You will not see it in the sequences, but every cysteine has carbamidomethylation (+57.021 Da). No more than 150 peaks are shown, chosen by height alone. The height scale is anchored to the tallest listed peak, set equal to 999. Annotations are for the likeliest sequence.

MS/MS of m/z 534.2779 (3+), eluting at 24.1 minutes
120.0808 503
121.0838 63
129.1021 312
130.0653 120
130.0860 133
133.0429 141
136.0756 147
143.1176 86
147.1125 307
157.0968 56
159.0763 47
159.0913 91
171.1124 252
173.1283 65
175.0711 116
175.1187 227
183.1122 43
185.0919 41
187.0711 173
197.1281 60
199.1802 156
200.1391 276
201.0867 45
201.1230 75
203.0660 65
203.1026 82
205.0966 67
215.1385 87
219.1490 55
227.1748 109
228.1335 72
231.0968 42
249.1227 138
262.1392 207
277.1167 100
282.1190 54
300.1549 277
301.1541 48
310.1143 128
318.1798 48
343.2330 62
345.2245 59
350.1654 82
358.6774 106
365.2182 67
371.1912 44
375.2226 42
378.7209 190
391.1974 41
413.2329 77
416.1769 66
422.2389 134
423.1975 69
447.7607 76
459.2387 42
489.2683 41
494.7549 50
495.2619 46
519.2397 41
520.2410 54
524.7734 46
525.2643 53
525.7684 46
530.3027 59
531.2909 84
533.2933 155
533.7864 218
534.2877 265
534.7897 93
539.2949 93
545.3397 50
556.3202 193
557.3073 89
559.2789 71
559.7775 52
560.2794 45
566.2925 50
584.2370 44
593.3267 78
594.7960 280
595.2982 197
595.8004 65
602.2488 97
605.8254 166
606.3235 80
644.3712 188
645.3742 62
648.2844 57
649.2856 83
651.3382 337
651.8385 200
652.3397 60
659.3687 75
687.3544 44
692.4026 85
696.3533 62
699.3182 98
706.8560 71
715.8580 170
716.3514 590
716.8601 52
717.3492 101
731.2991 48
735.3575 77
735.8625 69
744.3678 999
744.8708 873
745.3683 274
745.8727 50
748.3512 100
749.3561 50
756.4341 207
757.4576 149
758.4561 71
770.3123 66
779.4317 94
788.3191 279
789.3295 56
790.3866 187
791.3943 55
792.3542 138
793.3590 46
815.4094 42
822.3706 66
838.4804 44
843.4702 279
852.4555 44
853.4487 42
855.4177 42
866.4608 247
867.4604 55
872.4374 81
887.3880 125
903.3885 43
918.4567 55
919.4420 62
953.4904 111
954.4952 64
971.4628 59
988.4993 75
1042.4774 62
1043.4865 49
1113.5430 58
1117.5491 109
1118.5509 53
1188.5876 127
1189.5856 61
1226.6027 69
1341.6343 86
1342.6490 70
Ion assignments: 129.1021 = y(1)-H2O, 130.0860 = y(1)-NH3, 143.1176 = a(2), 147.1125 = y(1), 171.1124 = b(2), 262.1392 = y(2), 300.1549 = b(3), 371.1912 = GELA internal, 375.2226 = y(3), 489.2683 = y(4), 494.7549 = y(8)²⁺, 559.2789 = y(9)²⁺, 559.7775 = y(9)²⁺ 13C, 560.2794 = y(9)²⁺ 13C2, 594.7960 = y(10)²⁺, 595.2982 = y(10)²⁺ 13C, 595.8004 = y(10)²⁺ 13C2, 651.3382 = y(11)²⁺, 651.8385 = y(11)²⁺ 13C, 652.3397 = y(11)²⁺ 13C2, 706.8560 = y(12)-H2O²⁺, 715.8580 = y(12)²⁺, 735.3575 = y(13)-H2O²⁺, 735.8625 = y(13)-H2O²⁺ 13C, 744.3678 = y(13)²⁺, 744.8708 = y(13)²⁺ 13C, 745.3683 = y(13)²⁺ 13C2, 745.8727 = y(13)²⁺ 13C3, 988.4993 = y(8), 1117.5491 = y(9), 1118.5509 = y(9) 13C, 1188.5876 = y(10), 1189.5856 = y(10) 13C, 1226.6027 = b(11)
Assignment: IGELAEEDRVNIDK
Confidence: 99%
Mods: none | Precursor error: +0.9 ppm | Matched intensity: 35% | Protein: Cytochrome b5 heme-binding domain-containing protein (NEZAVI_LOCUS1190, A0A9P0H048) | Residues: 117-130 | Organism: Nezara viridula

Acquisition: Sample from Nezara viridula. Proteolysis: trypsin. The instrument in this experiment was Q Exactive Plus.